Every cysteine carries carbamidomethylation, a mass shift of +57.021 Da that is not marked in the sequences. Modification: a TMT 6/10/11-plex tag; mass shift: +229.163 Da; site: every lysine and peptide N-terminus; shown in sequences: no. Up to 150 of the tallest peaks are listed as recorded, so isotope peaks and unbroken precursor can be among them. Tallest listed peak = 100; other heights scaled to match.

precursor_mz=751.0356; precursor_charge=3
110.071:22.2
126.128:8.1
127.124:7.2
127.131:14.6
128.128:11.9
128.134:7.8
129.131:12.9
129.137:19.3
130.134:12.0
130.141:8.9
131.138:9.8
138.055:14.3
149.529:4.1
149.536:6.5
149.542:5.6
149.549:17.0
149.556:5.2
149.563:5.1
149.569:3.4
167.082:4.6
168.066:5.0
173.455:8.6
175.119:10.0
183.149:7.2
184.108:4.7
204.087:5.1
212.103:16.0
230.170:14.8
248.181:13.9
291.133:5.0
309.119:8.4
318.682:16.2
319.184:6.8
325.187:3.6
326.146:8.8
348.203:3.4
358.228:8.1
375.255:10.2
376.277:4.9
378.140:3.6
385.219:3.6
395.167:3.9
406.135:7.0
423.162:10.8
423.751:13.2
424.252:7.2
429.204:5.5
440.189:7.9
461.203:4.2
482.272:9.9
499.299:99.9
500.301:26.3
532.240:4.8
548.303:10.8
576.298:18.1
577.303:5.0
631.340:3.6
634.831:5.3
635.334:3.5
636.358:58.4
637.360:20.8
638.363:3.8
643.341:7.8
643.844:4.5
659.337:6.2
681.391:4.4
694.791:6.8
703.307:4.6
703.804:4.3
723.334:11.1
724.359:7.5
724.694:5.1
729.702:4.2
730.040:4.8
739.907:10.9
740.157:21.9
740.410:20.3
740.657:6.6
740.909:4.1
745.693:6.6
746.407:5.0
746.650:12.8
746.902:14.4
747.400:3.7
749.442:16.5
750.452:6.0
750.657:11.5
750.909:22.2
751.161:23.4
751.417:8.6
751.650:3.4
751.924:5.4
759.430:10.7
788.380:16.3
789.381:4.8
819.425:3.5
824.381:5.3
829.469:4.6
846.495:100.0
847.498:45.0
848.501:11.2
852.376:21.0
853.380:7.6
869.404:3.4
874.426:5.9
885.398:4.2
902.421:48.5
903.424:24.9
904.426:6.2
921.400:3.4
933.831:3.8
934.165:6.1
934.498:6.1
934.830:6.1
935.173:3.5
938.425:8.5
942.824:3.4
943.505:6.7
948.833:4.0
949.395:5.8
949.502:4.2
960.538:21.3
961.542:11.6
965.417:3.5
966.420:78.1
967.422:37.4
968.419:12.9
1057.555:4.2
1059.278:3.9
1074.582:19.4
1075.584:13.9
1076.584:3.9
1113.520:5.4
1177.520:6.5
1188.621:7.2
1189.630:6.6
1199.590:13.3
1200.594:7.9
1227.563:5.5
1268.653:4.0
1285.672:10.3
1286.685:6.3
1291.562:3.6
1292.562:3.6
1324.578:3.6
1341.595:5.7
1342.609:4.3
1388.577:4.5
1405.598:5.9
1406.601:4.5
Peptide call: QW[Dioxidation]M[Oxidation]ENPNNNPIHPNLR
Posterior probability: 0.90
Alternative assignments: none in contention
Modified residues: dioxidation on W2 and oxidation on M3
Elemental formula: C93[13C]4H148N29[15N]O30S
Theoretical neutral mass: 2250.0803 Da
Precursor mass error: +2.1 ppm
Intensity explained: 69%
Bond coverage: 12 of 15
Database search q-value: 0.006
Species: Homo sapiens
Observed mass: 2250.085 Da
Order not fixed by the main ion series: P10-I11, P13-L15
Interpreted peaks: 110.07: immonium H, 126.13: reporter ion, 127.12: reporter ion, 127.13: reporter ion, 128.13: reporter ion, 128.13: reporter ion, 129.13: reporter ion, 129.14: reporter ion, 130.13: reporter ion, 130.14: reporter ion, 131.14: reporter ion, 175.12: y1, 184.11: int(NP-CO), 212.10: int(NP), 230.17: cleaved tag, 318.68: y5++, 319.18: y5++ M+1, 325.19: int(NPI), 326.15: int(NPN), 348.20: int(PIH), 358.23: b1, 385.22: y3-NH3, 423.75: y7++, 424.25: y7++ M+1, 440.19: int(NPNN), 482.27: y4-NH3, 499.30: y4, 500.30: y4 M+1, 548.30: a2, 576.30: b2, 577.30: b2 M+1, 634.83: y11-NH3++, 635.33: y11-NH3++ M+1, 636.36: y5, 637.36: y5 M+1, 638.36: y5 M+2, 643.34: y11++, 643.84: y11++ M+1, 659.34: b3-CH4SO, 723.33: b3, 729.70: p-CH4SO+++, 730.04: p-CH4SO+++ M+1, 788.38: b4-CH4SO, 789.38: b4-CH4SO M+1, 824.38: a4, 829.47: y7-NH3, 846.50: y7, 847.50: y7 M+1, 848.50: y7 M+2, 852.38: b4, 853.38: b4 M+1, 902.42: b5-CH4SO, 903.42: b5-CH4SO M+1, 904.43: b5-CH4SO M+2, 938.43: y15-H2O++, 943.51: y8-NH3, 949.40: b5-NH3, 960.54: y8, 961.54: y8 M+1, 966.42: b5, 967.42: b5 M+1, 968.42: b5 M+2, 1057.56: y9-NH3, 1074.58: y9, 1075.58: y9 M+1, 1076.58: y9 M+2, 1113.52: b7-CH4SO, 1177.52: b7, 1188.62: y10, 1189.63: y10 M+1, 1227.56: b8-CH4SO, 1268.65: y11-NH3, 1285.67: y11, 1286.69: y11 M+1, 1291.56: b8, 1292.56: b8 M+1, 1341.60: b9-CH4SO, 1342.61: b9-CH4SO M+1, 1388.58: b9-NH3, 1405.60: b9, 1406.60: b9 M+1

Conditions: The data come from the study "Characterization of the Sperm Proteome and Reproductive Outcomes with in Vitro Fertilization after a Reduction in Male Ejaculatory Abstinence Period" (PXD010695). Sampled organism(s): Homo sapiens. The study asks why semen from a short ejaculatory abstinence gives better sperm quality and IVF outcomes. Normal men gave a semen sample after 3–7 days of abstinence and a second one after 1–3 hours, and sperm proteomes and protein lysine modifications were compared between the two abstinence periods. Sample details: material: sperm from semen; clinical group: normal. The proteins had been digested by trypsin. Instrument = Orbitrap Fusion; fragmentation = HCD.